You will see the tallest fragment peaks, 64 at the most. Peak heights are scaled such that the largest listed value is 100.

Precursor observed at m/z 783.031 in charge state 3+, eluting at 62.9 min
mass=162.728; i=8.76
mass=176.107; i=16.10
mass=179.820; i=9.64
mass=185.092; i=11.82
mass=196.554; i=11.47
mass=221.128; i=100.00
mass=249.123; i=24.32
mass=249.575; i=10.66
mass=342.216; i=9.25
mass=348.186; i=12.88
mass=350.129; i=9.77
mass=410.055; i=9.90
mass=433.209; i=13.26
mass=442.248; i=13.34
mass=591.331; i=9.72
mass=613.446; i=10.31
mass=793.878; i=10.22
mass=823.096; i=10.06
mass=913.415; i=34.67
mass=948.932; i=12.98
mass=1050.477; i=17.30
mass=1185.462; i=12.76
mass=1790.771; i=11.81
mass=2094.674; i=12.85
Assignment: TFTTAPTTVNKEDEGFMESNK
Certainty: 90%
Not ruled out: -
Elemental formula: C100H155N25O38S | Cleavages seen: 5 of 20 | Protein match: Hephaestin (CP, A0A671YT73) | Observed mass: 2346.071 Da | Order not shown by the fragments: T1-F2, P6-K11, E12-E18, S19-K21
Fragment annotation: 221.128 a2; 249.123 b2; 348.186 y3; 433.209 b4-H2O; 913.415 y16++; 948.932 y17++; 1185.462 y10

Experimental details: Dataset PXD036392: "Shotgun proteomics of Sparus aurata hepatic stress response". The biological source of the sample is Sparus aurata. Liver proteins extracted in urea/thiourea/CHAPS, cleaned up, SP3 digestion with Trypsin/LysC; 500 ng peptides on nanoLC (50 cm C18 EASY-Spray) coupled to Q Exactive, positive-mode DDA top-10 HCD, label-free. Conditions of this sample: material: liver; trial: overcrowding; time: 54 days. Enzyme: trypsin. The spectra were recorded on Q Exactive.